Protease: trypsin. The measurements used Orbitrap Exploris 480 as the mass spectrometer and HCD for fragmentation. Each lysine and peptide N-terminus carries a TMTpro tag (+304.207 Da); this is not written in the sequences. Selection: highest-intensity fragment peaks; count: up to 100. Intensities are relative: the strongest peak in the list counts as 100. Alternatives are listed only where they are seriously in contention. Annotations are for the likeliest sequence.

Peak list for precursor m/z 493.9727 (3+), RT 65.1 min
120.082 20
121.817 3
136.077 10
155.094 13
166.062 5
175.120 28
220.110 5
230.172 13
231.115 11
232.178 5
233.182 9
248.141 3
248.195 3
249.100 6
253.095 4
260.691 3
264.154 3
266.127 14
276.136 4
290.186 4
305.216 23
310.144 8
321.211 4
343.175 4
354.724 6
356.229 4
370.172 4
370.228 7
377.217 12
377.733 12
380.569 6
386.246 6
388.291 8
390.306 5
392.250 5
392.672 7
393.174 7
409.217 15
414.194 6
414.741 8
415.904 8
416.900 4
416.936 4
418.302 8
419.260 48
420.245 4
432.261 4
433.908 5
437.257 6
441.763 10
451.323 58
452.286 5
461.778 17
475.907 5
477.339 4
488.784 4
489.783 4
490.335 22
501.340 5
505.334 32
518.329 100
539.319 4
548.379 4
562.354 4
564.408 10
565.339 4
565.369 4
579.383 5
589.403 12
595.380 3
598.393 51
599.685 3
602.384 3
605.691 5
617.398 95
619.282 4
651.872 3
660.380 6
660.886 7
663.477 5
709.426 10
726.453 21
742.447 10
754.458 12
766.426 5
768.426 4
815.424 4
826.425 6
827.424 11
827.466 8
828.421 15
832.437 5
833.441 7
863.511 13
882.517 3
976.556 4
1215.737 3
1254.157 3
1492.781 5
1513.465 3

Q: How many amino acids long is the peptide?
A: Residue count: 7.

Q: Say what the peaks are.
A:
y1 451.323
y2 598.393
y3 726.453
y4 863.511
y4 2+ 432.261
b1 419.260
b2 518.329
b3 617.398
b4 754.458
b4 2+ 377.733
b5 882.517
b5 2+ 441.763
y3-NH3 709.426
a2 490.335
a3 589.403
int QF-CO 248.141
int HQ 266.127
int QF 276.136
imm F 120.082
tag ion 305.216

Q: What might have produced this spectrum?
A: NVVHQFK
Confidence: 0.99

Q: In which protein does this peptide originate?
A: Round spermatid basic protein 1-like (Rsbn1l, D3Z0K6), residues 648 to 654.

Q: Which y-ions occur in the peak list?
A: y1, y2, y3 and y4.

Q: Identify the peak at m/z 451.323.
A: The ion observed at m/z 451.323 is y1. It represents the last residue (K), charge 1+.

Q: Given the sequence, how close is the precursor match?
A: Compared with the calculated m/z (493.9691), the error amounts to +7.3 ppm.